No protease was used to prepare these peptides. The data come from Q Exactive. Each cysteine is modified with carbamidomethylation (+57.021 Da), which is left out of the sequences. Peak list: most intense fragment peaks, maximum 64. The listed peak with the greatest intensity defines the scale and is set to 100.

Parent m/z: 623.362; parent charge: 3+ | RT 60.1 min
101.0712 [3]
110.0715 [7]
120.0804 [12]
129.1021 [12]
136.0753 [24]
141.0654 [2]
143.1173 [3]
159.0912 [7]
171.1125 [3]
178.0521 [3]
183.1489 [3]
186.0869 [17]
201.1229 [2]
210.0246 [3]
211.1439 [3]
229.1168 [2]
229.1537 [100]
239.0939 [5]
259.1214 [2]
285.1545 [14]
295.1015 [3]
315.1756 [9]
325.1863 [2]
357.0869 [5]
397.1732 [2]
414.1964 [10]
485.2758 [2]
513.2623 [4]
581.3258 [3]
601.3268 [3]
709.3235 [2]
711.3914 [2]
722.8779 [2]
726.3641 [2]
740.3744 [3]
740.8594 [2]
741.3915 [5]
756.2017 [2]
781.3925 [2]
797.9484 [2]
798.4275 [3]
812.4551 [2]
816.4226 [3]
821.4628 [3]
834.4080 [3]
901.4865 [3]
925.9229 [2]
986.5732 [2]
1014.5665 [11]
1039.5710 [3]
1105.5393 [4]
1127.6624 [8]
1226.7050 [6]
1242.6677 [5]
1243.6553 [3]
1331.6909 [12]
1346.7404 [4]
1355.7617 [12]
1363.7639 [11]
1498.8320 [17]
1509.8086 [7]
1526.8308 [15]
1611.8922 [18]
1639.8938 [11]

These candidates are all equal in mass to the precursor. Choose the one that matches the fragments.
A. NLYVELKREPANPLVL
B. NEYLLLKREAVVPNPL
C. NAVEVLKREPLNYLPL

NAVEVLKREPLNYLPL, option C. b and y ions matched to peaks: 1 for A, 2 for B and 8 for C.

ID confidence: 0.99
Fragment matches: 136.08 imm(Y) | 143.12 int AV-CO | 171.11 int AV | 186.09 b2 | 201.12 int VE-CO | 211.14 y2-H2O | 229.12 int VE | 229.15 y2 | 285.15 b3 | 325.19 int PLN | 397.17 b4-NH3 | 414.20 b4 | 513.26 b5 | 812.46 y7-NH3 | 1346.74 b12-NH3 | 1363.76 b12 | 1498.83 a13 | 1509.81 b13-NH3 | 1526.83 b13 | 1639.89 b14